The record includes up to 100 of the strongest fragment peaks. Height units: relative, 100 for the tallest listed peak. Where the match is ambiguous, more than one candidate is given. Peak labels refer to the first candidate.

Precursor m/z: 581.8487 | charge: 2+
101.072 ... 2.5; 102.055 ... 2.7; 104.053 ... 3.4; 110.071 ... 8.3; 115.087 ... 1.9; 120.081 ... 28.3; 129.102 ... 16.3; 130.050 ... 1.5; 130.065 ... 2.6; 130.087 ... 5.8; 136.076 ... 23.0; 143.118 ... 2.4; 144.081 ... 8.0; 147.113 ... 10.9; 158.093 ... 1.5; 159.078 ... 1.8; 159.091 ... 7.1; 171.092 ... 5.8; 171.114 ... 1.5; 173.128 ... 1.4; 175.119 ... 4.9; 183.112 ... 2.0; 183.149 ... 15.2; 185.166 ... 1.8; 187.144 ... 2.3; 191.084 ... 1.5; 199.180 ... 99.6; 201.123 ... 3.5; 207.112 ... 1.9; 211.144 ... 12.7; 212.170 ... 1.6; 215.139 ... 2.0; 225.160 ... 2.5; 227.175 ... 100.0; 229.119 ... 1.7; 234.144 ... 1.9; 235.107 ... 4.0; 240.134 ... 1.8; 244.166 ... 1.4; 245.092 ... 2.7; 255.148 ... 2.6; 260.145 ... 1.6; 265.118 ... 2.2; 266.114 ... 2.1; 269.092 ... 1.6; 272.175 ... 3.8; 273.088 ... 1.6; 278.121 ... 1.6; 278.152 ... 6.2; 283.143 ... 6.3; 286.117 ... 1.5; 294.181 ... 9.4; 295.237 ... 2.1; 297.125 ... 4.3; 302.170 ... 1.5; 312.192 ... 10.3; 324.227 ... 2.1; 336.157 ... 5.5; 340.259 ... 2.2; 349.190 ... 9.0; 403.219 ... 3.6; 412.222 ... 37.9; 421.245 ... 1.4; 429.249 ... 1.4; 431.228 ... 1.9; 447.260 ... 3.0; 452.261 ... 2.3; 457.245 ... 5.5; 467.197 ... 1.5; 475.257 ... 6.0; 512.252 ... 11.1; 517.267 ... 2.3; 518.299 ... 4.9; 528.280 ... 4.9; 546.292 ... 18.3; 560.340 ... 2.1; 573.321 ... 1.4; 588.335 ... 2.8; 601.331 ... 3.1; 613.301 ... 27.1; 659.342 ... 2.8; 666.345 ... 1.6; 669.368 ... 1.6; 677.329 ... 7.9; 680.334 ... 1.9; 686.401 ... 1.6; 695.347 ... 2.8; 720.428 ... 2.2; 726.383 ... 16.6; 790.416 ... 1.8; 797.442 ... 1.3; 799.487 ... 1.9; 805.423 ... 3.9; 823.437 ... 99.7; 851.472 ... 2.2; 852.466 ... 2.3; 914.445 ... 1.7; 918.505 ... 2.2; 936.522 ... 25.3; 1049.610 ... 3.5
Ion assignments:
* 227.18 = b2
* 823.44 = y7
* 199.18 = a2
* 412.22 = y7++
* 613.30 = y5
* 936.52 = y8
* 136.08 = immonium Y
* 546.29 = internal PLTYA
* 726.38 = y6
* 129.10 = y1-H2O
* 183.15 = internal LP-CO
* 211.14 = internal LP
* 512.25 = y4
* 147.11 = y1
* 312.19 = internal PLT
* 294.18 = internal PLT-H2O
* 349.19 = y3
* 677.33 = internal PLTYAM
* 278.15 = y2
* 475.26 = internal PLTY
* 130.09 = y1-NH3
* 336.16 = internal TYA
* 235.11 = internal YA
* 805.42 = y7-H2O
* 403.22 = y7-H2O++
* 1049.61 = y9
* 104.05 = immonium M
* 187.14 = internal LT-CO
* 340.26 = b3
* 265.12 = internal TY
* 918.51 = y8-H2O
* 324.23 = internal LLP
* 215.14 = internal LT
* 207.11 = internal YA-CO
* 260.15 = y2-H2O
* 467.20 = internal TYAM
Candidates:
* LLLPLTYAMK: 99%
Modifications: none | Formula: C56H95N11O13S | Calculated monoisotopic mass: 1161.6832 Da | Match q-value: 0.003 | Taxon: Mus musculus | Specificity: one end was not made by the enzyme

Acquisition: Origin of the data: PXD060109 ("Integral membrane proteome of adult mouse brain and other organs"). Biological source: Mus musculus. The sample: genotype: wild type; material: heart; extract: integral membrane fraction (carbonate-extracted); time: adult. Protease for the digest: trypsin.